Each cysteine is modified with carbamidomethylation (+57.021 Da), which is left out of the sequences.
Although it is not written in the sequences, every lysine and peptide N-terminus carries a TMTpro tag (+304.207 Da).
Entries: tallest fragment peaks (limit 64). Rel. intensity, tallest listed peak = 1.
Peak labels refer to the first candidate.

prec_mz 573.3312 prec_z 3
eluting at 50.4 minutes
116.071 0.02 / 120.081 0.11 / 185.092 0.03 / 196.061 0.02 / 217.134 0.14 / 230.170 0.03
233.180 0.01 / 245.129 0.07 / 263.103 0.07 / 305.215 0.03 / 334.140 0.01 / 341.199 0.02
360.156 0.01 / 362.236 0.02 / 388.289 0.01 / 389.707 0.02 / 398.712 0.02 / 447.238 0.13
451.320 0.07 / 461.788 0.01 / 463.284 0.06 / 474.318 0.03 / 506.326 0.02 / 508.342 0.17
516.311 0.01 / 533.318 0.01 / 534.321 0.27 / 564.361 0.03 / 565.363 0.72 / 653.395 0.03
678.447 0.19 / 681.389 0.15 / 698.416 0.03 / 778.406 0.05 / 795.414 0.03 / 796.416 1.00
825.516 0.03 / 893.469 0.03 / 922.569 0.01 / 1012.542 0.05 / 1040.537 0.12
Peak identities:
y1: 451.32
y2: 508.34
y3: 565.36
y4: 678.45
y5: 825.52
y6: 922.57
y6++: 461.79
b1: 362.24
b2: 463.28
b3: 534.32
b4: 681.39
b5: 796.42
b6: 893.47
b7: 1040.54
b3-H2O: 516.31
b5-H2O: 778.41
a3: 506.33
a4: 653.40
a7: 1012.54
int PF-CO: 217.13
int PF: 245.13
int FD: 263.10
int AFD: 334.14
int FDP: 360.16
imm F: 120.08
whole tag: 305.22
First choice: GTAFDPFLGGK
Conf.: confident
Modified residues: only the fixed ones
Molecular formula: C68[13C]14H126N14[15N]4O21
Monoisotopic mass: 1716.9696 Da
Error: +1.3 ppm
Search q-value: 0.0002
Source protein: Heat shock protein 105 kDa (Hsph1, Q61699)
Species: Mus musculus
Neutral mass: 1716.972 Da
Termini: one end was not made by the enzyme

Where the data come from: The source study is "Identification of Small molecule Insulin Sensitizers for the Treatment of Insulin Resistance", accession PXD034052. Sample: Mus musculus. Conditions of this sample: multiplex: pooled TMTpro-16plex channels of mixed experimental conditions. Protein cleavage by trypsin. Precursors were fragmented using HCD; instrument: Orbitrap Eclipse.